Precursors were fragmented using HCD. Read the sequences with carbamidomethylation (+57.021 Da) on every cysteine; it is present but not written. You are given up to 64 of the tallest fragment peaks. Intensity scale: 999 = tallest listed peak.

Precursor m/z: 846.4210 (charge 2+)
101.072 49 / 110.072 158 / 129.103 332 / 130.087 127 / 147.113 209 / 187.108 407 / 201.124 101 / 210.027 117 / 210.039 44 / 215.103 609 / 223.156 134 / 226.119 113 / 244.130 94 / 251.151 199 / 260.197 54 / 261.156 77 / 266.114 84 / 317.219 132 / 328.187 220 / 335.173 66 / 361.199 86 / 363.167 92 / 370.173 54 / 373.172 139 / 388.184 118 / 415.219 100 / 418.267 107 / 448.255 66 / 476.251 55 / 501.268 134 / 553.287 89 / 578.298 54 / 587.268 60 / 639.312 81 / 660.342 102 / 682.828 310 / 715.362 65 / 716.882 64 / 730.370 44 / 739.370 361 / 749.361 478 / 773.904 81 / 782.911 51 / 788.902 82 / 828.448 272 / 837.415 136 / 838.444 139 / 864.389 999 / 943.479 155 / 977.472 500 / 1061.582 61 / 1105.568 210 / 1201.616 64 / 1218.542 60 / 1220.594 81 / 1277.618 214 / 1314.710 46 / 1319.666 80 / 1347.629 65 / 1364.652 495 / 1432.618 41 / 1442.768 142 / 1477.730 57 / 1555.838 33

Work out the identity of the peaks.
864.389: y8 | 215.103: b2 | 977.472: y9 | 1364.652: y13 | 749.361: y7 | 187.108: a2 | 739.370: y14(2+) | 129.103: y1-18 | 682.828: y13(2+) | 828.448: b8 | 328.187: b3 | 1277.618: y12 | 1105.568: y10 | 147.113: y1 | 943.479: b9 | 373.172: int ISGD | 837.415: prec-18(2+) | 317.219: y3 | 130.087: y1-17 | 388.184: int SGDK | 418.267: y4 | 201.124: int IS | 415.219: b4 | 244.130: int DK | 553.287: y10(2+) | 788.902: y15(2+) | 639.312: y12(2+) | 1220.594: y11 | 1347.629: y13-17 | 715.362: b7 | 587.268: b6 | 1477.730: y14 | 578.298: y5 | 260.197: y2 | 730.370: y14-18(2+)

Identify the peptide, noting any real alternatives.
DVISGDKIN(+0.98)GNCTGIK (confidence 99%)

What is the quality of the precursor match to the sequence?
The error is +4.6 ppm, given a calculated m/z of 846.4171.

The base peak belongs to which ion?
The ion at m/z 864.389 is y8, corresponding to the last 8 residues (NGNCTGIK), charge 1+.

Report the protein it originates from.
Pancreatic alpha-amylase (AMY2A, P04746), residues 466 to 481 (other genes whose proteins hold it: 4).

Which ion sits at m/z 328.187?
Assignment for m/z 328.187: b3, i.e. the first 3 residues (DVI), charge 1+.